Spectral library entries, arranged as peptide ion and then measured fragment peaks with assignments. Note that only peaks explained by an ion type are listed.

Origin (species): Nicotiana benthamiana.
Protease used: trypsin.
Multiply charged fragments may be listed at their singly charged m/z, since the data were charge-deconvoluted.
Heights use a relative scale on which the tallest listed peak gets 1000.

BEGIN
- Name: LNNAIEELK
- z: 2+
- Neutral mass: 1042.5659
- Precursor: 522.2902
(102.055, 128) (immonium E)
(129.102, 205) (y1-H2O+)
(130.086, 102) (y1-NH3+)
(147.113, 252) (y1+)
(200.139, 102) (a2+)
(211.108, 143) (b2-NH3+)
(228.134, 342) (b2+)
(260.197, 223) (y2+)
(325.150, 67) (b3-NH3+)
(342.177, 81) (b3+)
(371.229, 57) (y3-H2O+)
(389.241, 86) (y3+)
(413.214, 66) (b4+)
(518.281, 267) (y4+)
(631.366, 363) (y5+)
(702.403, 296) (y6+)
(799.424, 217) (y7-NH3+)
(816.444, 1000) (y7+)
(913.461, 150) (y8-NH3+)
(930.488, 462) (y8+)
END
Assignment confidence: secure, 99%

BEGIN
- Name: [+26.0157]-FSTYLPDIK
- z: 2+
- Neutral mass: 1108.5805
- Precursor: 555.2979
(120.081, 719) (immonium F)
(129.102, 291) (y1-H2O+)
(130.086, 211) (y1-NH3+)
(136.076, 179) (immonium Y)
(146.096, 428) (a1+)
(147.113, 524) (y1+)
(174.091, 32) (b1+)
(213.087, 149) (internal PD)
(233.128, 1000) (a2+)
(237.124, 35) (internal TY-CO)
(242.186, 69) (y2-H2O+)
(243.113, 273) (b2-H2O+)
(249.159, 124) (internal YL-CO)
(260.197, 818) (y2+)
(261.124, 418) (b2+)
(265.119, 86) (internal TY)
(277.154, 174) (internal YL)
(326.171, 220) (internal LPD)
(344.160, 377) (b3-H2O+)
(362.171, 219) (b3+)
(375.224, 54) (y3+)
(378.203, 40) (internal TYL)
(472.276, 923) (y4+)
(497.239, 130) (a4+)
(507.223, 205) (b4-H2O+)
(525.234, 252) (b4+)
(585.360, 252) (y5+)
(638.316, 117) (b5+)
(748.424, 390) (y6+)
(849.469, 718) (y7+)
(936.504, 76) (y8+)
END
Assignment confidence: probable, 90%